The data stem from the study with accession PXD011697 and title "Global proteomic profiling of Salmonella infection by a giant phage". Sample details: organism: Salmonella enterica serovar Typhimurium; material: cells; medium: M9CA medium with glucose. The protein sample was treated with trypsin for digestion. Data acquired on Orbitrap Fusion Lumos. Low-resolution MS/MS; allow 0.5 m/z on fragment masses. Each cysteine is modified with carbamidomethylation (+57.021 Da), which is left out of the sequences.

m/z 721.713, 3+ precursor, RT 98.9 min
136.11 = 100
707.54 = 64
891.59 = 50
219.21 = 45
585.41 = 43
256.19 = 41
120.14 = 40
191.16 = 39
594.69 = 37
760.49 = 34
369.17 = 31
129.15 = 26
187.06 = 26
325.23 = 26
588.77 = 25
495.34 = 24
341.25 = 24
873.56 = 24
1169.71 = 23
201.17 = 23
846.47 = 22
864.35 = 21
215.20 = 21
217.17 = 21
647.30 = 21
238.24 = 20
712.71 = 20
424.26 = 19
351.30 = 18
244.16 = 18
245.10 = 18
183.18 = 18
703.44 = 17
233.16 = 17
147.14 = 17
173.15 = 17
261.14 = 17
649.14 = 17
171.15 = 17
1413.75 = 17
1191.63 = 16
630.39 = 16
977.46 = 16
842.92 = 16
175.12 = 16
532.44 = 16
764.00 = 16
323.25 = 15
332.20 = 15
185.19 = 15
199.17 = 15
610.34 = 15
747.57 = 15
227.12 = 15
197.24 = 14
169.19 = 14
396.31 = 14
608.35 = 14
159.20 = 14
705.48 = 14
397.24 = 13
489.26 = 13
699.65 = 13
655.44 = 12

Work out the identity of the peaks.
y1 +K (147.14) | y2(2+) +W[Trp->Kynurenin] (169.19) | y4 +TG (495.34) | y5 +D (610.34) | y7 +HV (846.47) | y10 +PLL (1169.71) | y10(2+) (585.41) | y12 +PF (1413.75) | y12(2+) (707.54) | y13(2+) +L (764.00) | y15(2+) +GT (842.92) | y16(2+) +P (891.59) | y16(3+) (594.69) | b2 +AF (219.21) | y1-18 (129.15) | b2-18 (201.17) | a2 (191.16) | F immonium (120.14) | Y immonium (136.11)

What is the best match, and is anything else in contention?
AFYPGTLPFPLLHVDTGW[Trp->Kynurenin]K (85%); else another sequence or form (15%)

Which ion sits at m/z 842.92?
m/z 842.92, ion y15(2+), the last 15 residues (GTLPFPLLHVDTGWK), charge 2+.

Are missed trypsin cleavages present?
Count: 0.

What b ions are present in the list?
b2.

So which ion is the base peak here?
Assignment for m/z 136.11: Y immonium, i.e. the immonium ion of tyrosine.